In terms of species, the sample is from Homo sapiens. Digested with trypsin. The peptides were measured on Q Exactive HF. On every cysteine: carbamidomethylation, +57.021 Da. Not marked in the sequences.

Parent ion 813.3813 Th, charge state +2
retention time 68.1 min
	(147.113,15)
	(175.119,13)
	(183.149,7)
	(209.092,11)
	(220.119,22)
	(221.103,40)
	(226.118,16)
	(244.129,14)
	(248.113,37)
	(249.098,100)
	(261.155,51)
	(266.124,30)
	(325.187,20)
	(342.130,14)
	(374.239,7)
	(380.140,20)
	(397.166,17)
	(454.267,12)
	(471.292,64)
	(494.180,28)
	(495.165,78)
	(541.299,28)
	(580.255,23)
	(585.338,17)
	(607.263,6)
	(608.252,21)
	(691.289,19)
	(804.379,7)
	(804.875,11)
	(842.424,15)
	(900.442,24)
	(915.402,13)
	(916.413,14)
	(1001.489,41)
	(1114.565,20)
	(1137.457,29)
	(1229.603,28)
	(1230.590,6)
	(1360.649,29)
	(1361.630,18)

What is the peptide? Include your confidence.
1. QHMDITGEENPLNK 99%

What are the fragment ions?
{"y1": 147.113, "y2-NH3": 244.129, "b2-H2O": 248.113, "b2-NH3": 249.098, "y2": 261.155, "b2": 266.124, "NPL internal": 325.187, "y3": 374.239, "b3-NH3": 380.140, "b3": 397.166, "y4-NH3": 454.267, "y4": 471.292, "b4-H2O": 494.180, "b4-NH3": 495.165, "y5": 585.338, "b5-H2O": 607.263, "b5-NH3": 608.252, "parent-H2O++": 804.379, "parent-NH3++": 804.875, "y8": 900.442, "y9": 1001.489, "y10": 1114.565, "b10-H2O": 1137.457, "y11": 1229.603, "y12": 1360.649}

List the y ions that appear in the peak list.
y1, y2, y3, y4, y5, y8, y9, y10, y11 and y12.

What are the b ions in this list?
b2 and b3.

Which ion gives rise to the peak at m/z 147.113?
It is y1 at m/z 147.113: the last residue (K), charge 1+.